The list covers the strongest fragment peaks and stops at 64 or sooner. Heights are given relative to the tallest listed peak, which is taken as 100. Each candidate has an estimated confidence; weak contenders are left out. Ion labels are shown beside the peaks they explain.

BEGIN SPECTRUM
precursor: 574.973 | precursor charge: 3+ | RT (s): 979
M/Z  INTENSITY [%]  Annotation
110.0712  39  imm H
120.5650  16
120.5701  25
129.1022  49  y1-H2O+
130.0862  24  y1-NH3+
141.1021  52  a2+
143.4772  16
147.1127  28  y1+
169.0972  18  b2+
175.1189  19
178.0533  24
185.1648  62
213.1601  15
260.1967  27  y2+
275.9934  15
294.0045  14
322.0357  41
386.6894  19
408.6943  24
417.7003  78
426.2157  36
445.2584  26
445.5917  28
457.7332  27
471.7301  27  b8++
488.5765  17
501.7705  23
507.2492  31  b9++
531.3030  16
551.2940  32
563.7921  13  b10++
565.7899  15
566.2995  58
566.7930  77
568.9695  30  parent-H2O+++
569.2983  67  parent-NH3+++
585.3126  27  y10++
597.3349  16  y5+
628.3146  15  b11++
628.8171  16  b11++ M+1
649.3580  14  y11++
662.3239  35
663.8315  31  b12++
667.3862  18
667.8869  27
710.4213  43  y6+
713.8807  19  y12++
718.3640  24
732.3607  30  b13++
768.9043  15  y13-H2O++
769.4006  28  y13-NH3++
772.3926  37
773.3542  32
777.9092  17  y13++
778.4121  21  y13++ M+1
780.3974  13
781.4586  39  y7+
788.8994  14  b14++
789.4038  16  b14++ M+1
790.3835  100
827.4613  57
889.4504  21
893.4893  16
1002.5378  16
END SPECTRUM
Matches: {"[Delta:H(2)C(2)]-AAQEKHNHALEAHLK": "moderate, 65%"}

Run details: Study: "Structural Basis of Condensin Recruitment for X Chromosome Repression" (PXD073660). Sample from Caenorhabditis elegans. Sample details: treatment: BS3 cross-linking; dose: 0.5 mM BS3; extract: in-gel trypsin digest of cross-linked bands. Digestion protease: trypsin. Instrument of acquisition: Orbitrap Ascend.